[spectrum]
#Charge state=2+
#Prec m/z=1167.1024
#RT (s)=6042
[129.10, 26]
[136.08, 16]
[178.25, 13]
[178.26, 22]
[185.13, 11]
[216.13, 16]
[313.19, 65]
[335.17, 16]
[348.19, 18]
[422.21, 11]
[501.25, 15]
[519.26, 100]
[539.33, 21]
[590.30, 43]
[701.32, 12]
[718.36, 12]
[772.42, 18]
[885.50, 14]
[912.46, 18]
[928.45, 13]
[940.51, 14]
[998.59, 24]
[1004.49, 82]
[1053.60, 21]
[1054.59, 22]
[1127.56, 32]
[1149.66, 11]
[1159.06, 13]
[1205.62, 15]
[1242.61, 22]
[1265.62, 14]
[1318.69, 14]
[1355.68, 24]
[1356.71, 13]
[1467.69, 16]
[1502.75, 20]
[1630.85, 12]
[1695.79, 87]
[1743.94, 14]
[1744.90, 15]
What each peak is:
335.17: y3+
422.21: y4+
519.26: y5+
590.30: y6+
718.36: y7+
1205.62: y11+
185.13: b2+
348.19: b3+
928.45: b8+
1242.61: b11+
1355.68: b12+
1502.75: b13+
129.10: y1-H2O+
501.25: y5-H2O+
701.32: y7-NH3+
313.19: internal LQA
136.08: immonium Y
Best hit: AIYIDQSHSLNLFLQAPSMGK
Confidence: 99%
Chemical formula: C105H165N27O31S
Calculated mass: 2332.1886 Da
Precursor mass error: +0.7 ppm
Share of listed intensity explained: 46%
Bond coverage: 12 of 20
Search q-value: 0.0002
Order not shown by the fragments: A1-I2, I4-H8, S9-L10, M19-K21

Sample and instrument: Protease used: trypsin. Dissociation method: HCD.